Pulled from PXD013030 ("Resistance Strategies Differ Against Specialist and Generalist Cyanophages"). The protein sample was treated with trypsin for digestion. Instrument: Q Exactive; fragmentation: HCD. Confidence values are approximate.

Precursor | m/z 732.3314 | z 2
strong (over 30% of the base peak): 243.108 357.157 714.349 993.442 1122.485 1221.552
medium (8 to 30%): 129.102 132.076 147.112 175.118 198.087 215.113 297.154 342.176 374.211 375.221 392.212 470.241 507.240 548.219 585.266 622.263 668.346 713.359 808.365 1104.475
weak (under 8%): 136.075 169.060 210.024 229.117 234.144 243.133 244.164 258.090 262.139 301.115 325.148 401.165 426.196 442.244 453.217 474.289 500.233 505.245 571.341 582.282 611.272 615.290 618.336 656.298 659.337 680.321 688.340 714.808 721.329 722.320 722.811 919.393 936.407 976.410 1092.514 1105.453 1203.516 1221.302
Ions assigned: 147.112 [y1] | 234.144 [y2] | 392.212 [y4] | 507.240 [y5] | 622.263 [y6] | 721.329 [y7] | 808.365 [y8] | 993.442 [y10] | 1122.485 [y11] | 1221.552 [y12] | 243.108 [b2] | 342.176 [b3] | 656.298 [b6] | 129.102 [y1-H2O] | 919.393 [y9-NH3] | 976.410 [y10-NH3] | 1104.475 [y11-H2O] | 1105.453 [y11-NH3] | 325.148 [b3-NH3] | 215.113 [a2] | 229.117 [internal VE]
Candidate peptides:
1. (cam)-GQVEGQSVDDGTSK: more likely than not, 65%